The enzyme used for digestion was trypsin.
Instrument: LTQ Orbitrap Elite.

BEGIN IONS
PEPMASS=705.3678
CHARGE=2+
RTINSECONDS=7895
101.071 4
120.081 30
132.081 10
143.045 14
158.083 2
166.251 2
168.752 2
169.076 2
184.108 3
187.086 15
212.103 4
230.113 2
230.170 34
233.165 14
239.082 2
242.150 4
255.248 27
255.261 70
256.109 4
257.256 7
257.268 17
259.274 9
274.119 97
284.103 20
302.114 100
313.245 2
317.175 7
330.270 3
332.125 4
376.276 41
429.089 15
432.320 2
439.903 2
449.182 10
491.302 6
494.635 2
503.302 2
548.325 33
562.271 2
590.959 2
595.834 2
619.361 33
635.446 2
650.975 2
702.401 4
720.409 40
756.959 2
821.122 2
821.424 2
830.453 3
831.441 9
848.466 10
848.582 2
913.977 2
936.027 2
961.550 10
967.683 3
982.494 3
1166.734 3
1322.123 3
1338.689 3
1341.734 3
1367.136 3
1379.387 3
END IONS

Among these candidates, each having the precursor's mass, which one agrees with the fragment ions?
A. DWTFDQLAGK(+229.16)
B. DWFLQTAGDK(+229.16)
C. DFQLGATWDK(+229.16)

DWFLQTAGDK(+229.16), listed as B. How many b and y ions match? 2 for A, 10 for B and 2 for C.

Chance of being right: 99%
Ion assignments: 376.276 y1, 491.302 y2, 548.325 y3, 619.361 y4, 720.409 y5, 848.466 y6, 961.550 y7, 302.114 b2, 449.182 b3, 562.271 b4, 702.401 y5-H2O, 830.453 y6-H2O, 831.441 y6-NH3, 284.103 b2-H2O, 274.119 a2, 212.103 internal QT-H2O, 230.113 internal QT, 242.150 internal LQ, 101.071 imm Q, 120.081 imm F, 230.170 whole tag